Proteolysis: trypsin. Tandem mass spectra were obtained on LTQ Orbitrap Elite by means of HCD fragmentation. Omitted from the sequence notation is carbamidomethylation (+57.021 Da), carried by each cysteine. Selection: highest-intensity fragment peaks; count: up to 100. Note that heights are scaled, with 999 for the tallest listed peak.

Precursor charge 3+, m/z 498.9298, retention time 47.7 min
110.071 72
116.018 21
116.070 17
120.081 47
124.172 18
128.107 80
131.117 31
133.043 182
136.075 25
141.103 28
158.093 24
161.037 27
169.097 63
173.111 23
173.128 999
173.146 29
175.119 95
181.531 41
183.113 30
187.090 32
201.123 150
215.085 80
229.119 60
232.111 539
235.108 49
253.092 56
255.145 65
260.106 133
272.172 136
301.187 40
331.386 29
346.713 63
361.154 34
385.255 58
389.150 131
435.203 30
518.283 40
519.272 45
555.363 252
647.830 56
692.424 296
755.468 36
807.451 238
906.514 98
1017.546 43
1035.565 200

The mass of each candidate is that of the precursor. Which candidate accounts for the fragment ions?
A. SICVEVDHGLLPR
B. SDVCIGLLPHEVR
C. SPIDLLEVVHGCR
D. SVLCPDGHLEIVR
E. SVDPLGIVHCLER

A, peptide SICVEVDHGLLPR. Match counts for b and y ions: 13 for A, 1 for B, 1 for C, 3 for D and 1 for E.

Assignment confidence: firm
Interpreted peaks: 175.12: y1; 272.17: y2; 385.26: y3; 555.36: y5; 692.42: y6; 346.71: y6++; 807.45: y7; 906.51: y8; 1035.57: y9; 518.28: y9++; 647.83: y11++; 201.12: b2; 361.15: b3; 158.09: y1-NH3; 255.15: y2-NH3; 1017.55: y9-H2O; 183.11: b2-H2O; 173.13: a2; 229.12: VE internal; 232.11: CV-CO internal; 253.09: DH internal; 260.11: CV internal; 389.15: CVE internal; 110.07: immonium H; 133.04: immonium C(cam)